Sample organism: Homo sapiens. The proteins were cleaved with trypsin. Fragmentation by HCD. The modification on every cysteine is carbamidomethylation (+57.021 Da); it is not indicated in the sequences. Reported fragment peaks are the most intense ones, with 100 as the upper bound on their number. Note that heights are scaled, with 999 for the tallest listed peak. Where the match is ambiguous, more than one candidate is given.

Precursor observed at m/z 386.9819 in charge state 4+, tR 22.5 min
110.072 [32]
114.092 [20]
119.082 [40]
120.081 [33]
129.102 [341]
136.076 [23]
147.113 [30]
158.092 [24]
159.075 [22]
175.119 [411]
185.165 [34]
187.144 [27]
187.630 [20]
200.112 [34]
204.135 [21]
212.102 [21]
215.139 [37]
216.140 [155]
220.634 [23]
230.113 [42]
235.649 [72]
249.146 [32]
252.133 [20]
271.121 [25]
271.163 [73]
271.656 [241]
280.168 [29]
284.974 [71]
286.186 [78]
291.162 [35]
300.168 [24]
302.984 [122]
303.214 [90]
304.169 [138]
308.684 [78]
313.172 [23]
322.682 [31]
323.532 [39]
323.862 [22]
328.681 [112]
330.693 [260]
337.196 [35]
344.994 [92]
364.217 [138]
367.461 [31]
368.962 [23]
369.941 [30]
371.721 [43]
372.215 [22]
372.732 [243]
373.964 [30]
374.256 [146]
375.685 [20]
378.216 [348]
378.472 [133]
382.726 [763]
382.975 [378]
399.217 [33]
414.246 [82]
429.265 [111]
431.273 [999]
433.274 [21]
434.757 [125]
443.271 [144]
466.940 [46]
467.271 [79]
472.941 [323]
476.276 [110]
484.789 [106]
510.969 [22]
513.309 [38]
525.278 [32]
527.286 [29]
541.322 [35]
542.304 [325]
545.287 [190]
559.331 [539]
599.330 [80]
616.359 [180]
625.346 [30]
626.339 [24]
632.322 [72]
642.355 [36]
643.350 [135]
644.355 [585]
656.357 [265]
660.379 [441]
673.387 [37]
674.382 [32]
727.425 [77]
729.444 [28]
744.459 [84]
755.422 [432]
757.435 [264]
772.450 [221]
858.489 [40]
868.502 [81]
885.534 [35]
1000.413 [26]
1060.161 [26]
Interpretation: KMRVTGVITQGAKR, 0.99
Modified residues: none
Calculated monoisotopic mass: 1543.8981 Da
Precursor mass error: +0.3 ppm
Protein's organism: Homo sapiens
Marked peaks:
mz,ion
158.092,y(1)-NH3
159.075,internal-TG
175.119,y(1)
187.144,internal-IT-CO
187.630,y(3)^2
200.112,b(3)-NH3^2
212.102,internal-TQ-H2O
215.139,internal-IT
216.140,y(4)^2
230.113,internal-TQ
271.656,y(5)-NH3^2
280.168,y(5)^2
286.186,y(2)-NH3
300.168,b(5)-NH3^2
303.214,y(2)
308.684,b(5)^2
328.681,b(6)-NH3^2
330.693,y(6)^2
337.196,b(6)^2
372.215,b(10)^3
374.256,y(3)
378.216,b(7)-NH3^2
382.726,precursor-NH3^4
382.975,precursor-NH3^4 iso1
399.217,b(3)-NH3
414.246,y(4)-NH3
429.265,y(12)^3
431.273,y(4)
434.757,b(8)-NH3^2
443.271,b(8)^2
472.941,y(13)^3
484.789,b(9)-H2O^2
542.304,y(5)-NH3
559.331,y(5)
599.330,b(5)-NH3
616.359,b(5)
643.350,y(6)-NH3
656.357,b(6)-NH3
660.379,y(6)
673.387,b(6)
744.459,a(7)
755.422,b(7)-NH3
772.450,b(7)
868.502,b(8)-NH3
885.534,b(8)